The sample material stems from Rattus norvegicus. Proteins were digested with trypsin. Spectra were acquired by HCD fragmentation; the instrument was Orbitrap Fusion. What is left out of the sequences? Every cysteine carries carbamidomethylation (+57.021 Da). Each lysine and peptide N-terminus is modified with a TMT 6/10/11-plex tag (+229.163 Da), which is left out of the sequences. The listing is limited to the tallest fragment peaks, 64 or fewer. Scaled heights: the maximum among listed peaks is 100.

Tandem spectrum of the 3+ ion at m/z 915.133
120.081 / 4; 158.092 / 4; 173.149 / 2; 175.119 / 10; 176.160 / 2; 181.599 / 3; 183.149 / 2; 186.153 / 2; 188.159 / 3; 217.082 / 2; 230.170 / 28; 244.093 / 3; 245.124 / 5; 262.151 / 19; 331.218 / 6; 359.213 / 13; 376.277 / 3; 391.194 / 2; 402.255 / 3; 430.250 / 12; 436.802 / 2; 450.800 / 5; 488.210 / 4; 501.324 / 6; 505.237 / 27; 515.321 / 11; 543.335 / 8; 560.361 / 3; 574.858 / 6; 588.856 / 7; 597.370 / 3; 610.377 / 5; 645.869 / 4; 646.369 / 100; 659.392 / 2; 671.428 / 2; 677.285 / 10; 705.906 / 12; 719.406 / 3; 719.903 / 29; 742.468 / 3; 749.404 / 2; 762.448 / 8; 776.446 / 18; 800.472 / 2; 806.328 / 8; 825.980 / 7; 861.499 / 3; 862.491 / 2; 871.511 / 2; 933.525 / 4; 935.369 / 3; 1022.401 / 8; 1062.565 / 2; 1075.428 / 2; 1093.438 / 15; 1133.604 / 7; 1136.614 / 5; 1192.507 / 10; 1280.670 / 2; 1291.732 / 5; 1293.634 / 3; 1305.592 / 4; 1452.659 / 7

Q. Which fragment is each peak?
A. 175.12 -> y1 +R; 262.15 -> y2 +S; 391.19 -> y3 +E; 505.24 -> y4 +N; 677.29 -> y6 +GD; 806.33 -> y7 +E; 935.37 -> y8 +E; 1022.40 -> y9 +S; 1093.44 -> y10 +A; 1192.51 -> y11 +V; 1305.59 -> y12 +L; 1452.66 -> y13 +F; 359.21 -> b1 +E; 430.25 -> b2 +A; 543.34 -> b3 +L; 450.80 -> b4 2+ +K; 515.32 -> b5 2+ +E; 588.86 -> b6 2+ +F; 1291.73 -> b7 +D; 646.37 -> b7 2+; 719.90 -> b8 2+ +F; 776.45 -> b9 2+ +L; 825.98 -> b10 2+ +V; 861.50 -> b11 2+ +A; 1062.57 -> b15 2+; 158.09 -> y1-NH3; 245.12 -> y2-NH3; 488.21 -> y4-NH3; 1075.43 -> y10-H2O; 331.22 -> a1; 402.26 -> a2; 217.08 -> internal-SE; 244.09 -> internal-NE; 671.43 -> internal-ALKE; 749.40 -> internal-KEFD; 120.08 -> immonium F; 230.17 -> cleaved tag

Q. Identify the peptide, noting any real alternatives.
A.
1. EALKEFDFLVASEEGDNESR | 99%

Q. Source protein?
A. Striatin (Strn, P70483), residues 283 to 302; number of other genes with the same peptide: 1.

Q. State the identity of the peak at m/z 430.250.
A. Assignment for m/z 430.250: b2, i.e. the first 2 residues (EA), charge 1+.